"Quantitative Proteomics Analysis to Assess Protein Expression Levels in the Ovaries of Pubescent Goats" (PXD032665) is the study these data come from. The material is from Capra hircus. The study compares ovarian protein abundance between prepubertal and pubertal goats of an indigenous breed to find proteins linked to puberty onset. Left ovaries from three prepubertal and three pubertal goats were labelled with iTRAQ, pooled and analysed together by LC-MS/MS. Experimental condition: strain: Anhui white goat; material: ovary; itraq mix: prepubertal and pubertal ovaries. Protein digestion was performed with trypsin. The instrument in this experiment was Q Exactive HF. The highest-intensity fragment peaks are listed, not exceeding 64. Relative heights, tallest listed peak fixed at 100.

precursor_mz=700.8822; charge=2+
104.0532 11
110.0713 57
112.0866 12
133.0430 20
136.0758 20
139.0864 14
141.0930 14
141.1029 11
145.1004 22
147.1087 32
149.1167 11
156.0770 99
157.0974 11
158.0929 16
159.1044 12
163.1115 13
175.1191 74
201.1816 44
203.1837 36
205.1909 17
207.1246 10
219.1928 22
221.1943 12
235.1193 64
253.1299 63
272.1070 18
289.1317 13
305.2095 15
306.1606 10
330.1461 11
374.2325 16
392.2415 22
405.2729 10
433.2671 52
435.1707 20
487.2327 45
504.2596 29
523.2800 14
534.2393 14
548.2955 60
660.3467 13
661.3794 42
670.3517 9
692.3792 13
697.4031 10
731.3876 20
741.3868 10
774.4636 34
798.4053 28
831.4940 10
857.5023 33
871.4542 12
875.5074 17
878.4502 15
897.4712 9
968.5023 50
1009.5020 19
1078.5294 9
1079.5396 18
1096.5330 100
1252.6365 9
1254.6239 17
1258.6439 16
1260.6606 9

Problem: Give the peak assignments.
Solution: 156.0770: y1, 235.1193: y2-H2O, 253.1299: y2, 548.2955: b2, 110.0713: immonium H, 433.2671: b1, 968.5023: y8, 661.3794: b3, 774.4636: b4, 857.5023: b5-H2O, 133.0430: immonium C(cam), 875.5074: b5, 305.2095: tag ion, 692.3792: parent-NH3++, 405.2729: a1

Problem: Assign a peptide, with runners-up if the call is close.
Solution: (itraq8)-QDLLTLC(cam)PH
P(correct): 90%
Probable co-eluting peptide: (itraq8)-SMFAGVPTMR [z=2] - 175.1191: y1, 306.1606: y2, 504.2596: y4, 523.2800: b2, 660.3467: y6, 670.3517: b3, 731.3876: y7, 741.3868: b4, 798.4053: b5, 878.4502: y8, 897.4712: b6